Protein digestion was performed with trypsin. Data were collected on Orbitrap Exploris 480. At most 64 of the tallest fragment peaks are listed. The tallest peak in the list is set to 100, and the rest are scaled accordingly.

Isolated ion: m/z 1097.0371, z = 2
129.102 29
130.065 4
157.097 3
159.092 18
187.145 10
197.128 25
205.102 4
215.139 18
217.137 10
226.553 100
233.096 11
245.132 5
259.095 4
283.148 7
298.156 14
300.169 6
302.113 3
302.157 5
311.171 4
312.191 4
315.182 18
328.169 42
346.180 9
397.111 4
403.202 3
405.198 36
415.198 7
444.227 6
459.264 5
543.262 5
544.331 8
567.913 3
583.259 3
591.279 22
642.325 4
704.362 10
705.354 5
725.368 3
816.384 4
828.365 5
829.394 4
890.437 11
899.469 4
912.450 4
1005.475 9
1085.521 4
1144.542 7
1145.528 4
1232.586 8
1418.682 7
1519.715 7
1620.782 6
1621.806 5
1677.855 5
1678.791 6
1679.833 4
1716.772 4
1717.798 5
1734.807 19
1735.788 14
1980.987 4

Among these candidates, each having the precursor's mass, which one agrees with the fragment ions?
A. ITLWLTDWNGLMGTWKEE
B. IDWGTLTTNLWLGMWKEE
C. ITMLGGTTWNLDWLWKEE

Answer: C, ITMLGGTTWNLDWLWKEE.

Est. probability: 0.99
Peak labels: 405.20 = y(3)+ | 591.28 = y(4)+ | 704.36 = y(5)+ | 890.44 = y(6)+ | 1005.48 = y(7)+ | 1232.59 = y(9)+ | 1418.68 = y(10)+ | 1519.72 = y(11)+ | 1620.78 = y(12)+ | 1734.81 = y(14)+ | 215.14 = b(2)+ | 346.18 = b(3)+ | 459.26 = b(4)+ | 259.10 = y(2)-H2O+ | 1716.77 = y(14)-H2O+ | 1717.80 = y(14)-NH3+ | 197.13 = b(2)-H2O+ | 328.17 = b(3)-H2O+ | 187.15 = a(2)+ | 205.10 = int. TM-CO | 217.14 = int. ML-CO | 233.10 = int. TM | 245.13 = int. ML | 300.17 = int. WL | 302.11 = int. DW | 315.18 = int. WK | 403.20 = int. TMLG | 415.20 = int. LDW | 444.23 = int. WKE | 159.09 = Imm-W